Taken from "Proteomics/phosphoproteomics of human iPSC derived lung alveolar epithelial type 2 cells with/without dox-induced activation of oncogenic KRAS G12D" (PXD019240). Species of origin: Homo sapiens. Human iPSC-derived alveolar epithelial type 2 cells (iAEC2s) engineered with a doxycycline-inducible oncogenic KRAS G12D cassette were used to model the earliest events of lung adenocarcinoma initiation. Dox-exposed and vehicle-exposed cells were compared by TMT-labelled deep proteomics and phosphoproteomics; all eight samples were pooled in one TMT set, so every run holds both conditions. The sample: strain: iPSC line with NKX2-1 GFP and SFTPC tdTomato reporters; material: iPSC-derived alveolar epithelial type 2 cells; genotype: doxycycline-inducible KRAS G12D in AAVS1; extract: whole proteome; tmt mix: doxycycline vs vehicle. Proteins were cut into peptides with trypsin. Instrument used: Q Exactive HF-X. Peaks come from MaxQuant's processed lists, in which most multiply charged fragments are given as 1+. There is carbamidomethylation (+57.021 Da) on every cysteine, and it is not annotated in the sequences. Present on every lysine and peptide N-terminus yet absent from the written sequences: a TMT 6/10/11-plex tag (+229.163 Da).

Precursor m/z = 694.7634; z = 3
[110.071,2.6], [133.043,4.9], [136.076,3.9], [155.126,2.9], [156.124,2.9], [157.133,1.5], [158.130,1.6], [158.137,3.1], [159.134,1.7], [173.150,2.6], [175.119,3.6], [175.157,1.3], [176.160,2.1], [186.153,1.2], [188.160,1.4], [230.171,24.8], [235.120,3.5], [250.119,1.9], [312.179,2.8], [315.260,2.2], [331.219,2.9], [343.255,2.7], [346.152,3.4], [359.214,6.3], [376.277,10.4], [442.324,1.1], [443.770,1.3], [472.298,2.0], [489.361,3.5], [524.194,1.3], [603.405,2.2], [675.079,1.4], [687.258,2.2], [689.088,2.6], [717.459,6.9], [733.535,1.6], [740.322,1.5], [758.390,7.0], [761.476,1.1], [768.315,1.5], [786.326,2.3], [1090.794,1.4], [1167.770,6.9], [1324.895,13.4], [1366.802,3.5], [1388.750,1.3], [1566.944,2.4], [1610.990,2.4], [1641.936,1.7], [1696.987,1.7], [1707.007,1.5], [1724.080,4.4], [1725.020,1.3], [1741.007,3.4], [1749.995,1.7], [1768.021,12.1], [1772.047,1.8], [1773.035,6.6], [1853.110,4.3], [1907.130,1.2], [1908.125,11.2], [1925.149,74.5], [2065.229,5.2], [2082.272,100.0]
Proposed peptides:
- ELGNDAYKKK, 90%
Modifications: only the fixed ones; Calculated monoisotopic mass: 2081.2656 Da; Intensity explained: 46%; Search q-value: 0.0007; Measured neutral mass: 2081.268 Da; Order not fixed by the main ion series: G3-D5, A6-Y7
Assigned peaks: [(376.277, "y1"), (733.535, "y2"), (1090.794, "y3"), (1324.895, "y5"), (1610.990, "y8"), (1724.080, "y9"), (359.214, "b1"), (472.298, "b2"), (758.390, "b5"), (1707.007, "b9"), (331.219, "a1"), (689.088, "parent-NH3(3+)"), (2082.272, "parent"), (136.076, "Imm-Y"), (230.171, "whole tag")]